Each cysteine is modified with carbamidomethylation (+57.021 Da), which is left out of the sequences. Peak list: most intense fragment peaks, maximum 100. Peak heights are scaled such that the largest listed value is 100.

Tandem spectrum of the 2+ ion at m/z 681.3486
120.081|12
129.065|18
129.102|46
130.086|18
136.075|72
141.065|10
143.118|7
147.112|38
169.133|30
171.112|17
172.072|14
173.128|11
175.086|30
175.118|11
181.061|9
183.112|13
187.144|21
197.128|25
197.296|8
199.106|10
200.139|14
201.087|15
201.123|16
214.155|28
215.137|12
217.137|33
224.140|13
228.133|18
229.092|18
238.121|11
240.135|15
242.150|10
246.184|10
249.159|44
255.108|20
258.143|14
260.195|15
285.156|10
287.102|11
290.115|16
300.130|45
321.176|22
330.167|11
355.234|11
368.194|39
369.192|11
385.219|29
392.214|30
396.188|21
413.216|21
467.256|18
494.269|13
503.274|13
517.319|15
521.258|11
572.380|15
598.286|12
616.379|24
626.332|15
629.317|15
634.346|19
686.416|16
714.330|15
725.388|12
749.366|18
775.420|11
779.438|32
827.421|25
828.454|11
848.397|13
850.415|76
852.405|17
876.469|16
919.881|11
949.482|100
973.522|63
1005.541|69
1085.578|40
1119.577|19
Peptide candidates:
1. AGGNIVTDIEASSK, 0.99
Mods: none
Formula: C56H96N16O23
Calculated mass: 1360.6834 Da
Matched intensity: 32%
Bond coverage: 10 of 13
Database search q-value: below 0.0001
Protein: Outer kinetochore KNL1 complex subunit KRE28 (KRE28, Q04431)
Species: Saccharomyces cerevisiae
Precursor neutral mass: 1360.683 Da
Residues whose order the peaks leave open: A1-G2, G3-N4
Fragment matches:
129.065	b2+
129.102	y1-H2O+
130.086	y1-NH3+
147.112	y1+
229.092	internal GGN
285.156	internal GNI
300.130	b4+
321.176	y3+
330.167	internal TDI
385.219	a5+
392.214	y4+
396.188	b5-NH3+
413.216	b5+
494.269	b6-H2O+
521.258	y5+
634.346	y6+
749.366	y7+
850.415	y8+
949.482	y9+

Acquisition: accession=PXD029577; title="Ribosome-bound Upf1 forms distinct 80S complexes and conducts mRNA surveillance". The sample was sourced from Saccharomyces cerevisiae. The study asks when and how the nonsense-mediated mRNA decay factors Upf1, Upf2 and Upf3 associate with ribosomes in yeast. FLAG-tagged wild-type and mutant Upf proteins were immunopurified with their bound ribosomes, and the input and immunopurified ribosome fractions were analysed by mass spectrometry. Biological triplicates of each strain were measured in technical triplicate. The sample: method: Orbitrap Fusion Lumos, C-terminal FLAG tag dataset. Proteins were subjected to digestion with trypsin.